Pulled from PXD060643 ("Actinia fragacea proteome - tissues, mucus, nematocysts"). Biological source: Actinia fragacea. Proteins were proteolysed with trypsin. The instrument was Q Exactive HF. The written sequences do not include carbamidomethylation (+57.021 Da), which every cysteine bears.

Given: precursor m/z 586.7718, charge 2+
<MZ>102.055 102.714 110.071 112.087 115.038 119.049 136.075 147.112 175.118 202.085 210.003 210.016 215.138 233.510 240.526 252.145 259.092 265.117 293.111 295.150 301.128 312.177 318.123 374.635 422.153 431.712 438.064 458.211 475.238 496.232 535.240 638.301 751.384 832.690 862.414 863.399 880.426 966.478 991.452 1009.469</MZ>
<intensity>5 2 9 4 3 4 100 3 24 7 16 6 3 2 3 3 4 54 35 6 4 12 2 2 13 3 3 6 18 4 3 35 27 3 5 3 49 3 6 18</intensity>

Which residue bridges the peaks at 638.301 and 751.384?
Observed difference: 113.083. Matching residue: leucine or isoleucine (L/I). Residue mass: 113.084.

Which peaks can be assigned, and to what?
y1	175.118
y2	312.177
y3	475.238
y4	638.301
y5	751.384
y6	880.426
y7	1009.469
b2	293.111
b3	422.153
b4	535.240
y2-NH3	295.150
y3-NH3	458.211
y6-H2O	862.414
y6-NH3	863.399
y6-H2O++	431.712
y7-H2O	991.452
y7-H2O++	496.232
a2	265.117
int. EE	259.092
int. YH	301.128
E immonium	102.055
H immonium	110.071
R-NH3 immonium	112.087
Y immonium	136.075

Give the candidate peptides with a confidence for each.
* YEELYYHR [99%]

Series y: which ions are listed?
y1, y2, y3, y4, y5, y6 and y7.